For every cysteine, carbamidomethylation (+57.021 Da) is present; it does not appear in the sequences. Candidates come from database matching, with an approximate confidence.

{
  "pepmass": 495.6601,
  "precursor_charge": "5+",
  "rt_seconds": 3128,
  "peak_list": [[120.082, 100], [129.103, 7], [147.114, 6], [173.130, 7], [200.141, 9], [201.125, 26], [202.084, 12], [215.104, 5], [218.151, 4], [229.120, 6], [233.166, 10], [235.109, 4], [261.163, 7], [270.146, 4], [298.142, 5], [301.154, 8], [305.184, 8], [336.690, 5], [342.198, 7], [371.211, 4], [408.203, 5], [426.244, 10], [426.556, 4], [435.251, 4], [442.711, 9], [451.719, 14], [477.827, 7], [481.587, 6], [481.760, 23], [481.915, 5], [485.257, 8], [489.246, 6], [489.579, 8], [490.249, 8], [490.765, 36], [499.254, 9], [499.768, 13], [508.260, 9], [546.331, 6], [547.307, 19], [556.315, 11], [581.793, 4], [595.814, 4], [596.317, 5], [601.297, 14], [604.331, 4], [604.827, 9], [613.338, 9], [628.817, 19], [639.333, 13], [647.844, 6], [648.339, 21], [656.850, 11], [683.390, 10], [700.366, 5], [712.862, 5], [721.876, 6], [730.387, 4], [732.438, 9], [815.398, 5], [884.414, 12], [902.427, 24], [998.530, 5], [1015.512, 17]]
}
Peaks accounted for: 147.114 -> y1 +K; 218.151 -> y2 +A; 305.184 -> y3 +S; 546.331 -> y5 +QI; 683.390 -> y6 +H; 342.198 -> y6(2+); 435.251 -> y8(2+) +SV; 998.530 -> y9 +E; 499.768 -> y9(2+); 556.315 -> y10(2+) +I; 371.211 -> y10(3+); 613.338 -> y11(2+) +N; 656.850 -> y12(2+) +S; 730.387 -> y13(2+) +F; 601.297 -> b5; 301.154 -> b5(2+); 700.366 -> b6 +V; 815.398 -> b7 +D; 408.203 -> b7(2+); 902.427 -> b8 +S; 451.719 -> b8(2+); 1015.512 -> b9 +L; 508.260 -> b9(2+); 581.793 -> b10(2+) +F; 129.103 -> y1-18; 200.141 -> y2-18; 201.125 -> y2-17; 426.244 -> y8-18(2+); 490.765 -> y9-18(2+); 547.307 -> y10-18(2+); 604.331 -> y11-18(2+); 604.827 -> y11-17(2+); 647.844 -> y12-18(2+); 648.339 -> y12-17(2+); 721.876 -> y13-17(2+); 884.414 -> b8-18; 442.711 -> b8-18(2+); 499.254 -> b9-18(2+); 202.084 -> SN internal; 215.104 -> DV internal; 229.120 -> LD internal; 233.166 -> LF-28 internal; 235.109 -> FS internal; 261.163 -> LF internal; 120.082 -> immonium F
Peptide call: TDRLDVDSLFSNIESVHQISAK [99%]
Elemental formula: C106H172N30O38 | Calculated mass: 2473.2449 Da | Cleavages seen: 15 of 21 | Organism: Homo sapiens | Neutral mass: 2473.264 Da | Residues whose order the peaks leave open: T1-D5, S15-V16, Q18-I19

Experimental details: Source species: Homo sapiens. Protease used: trypsin. MS2 fragmentation method: HCD.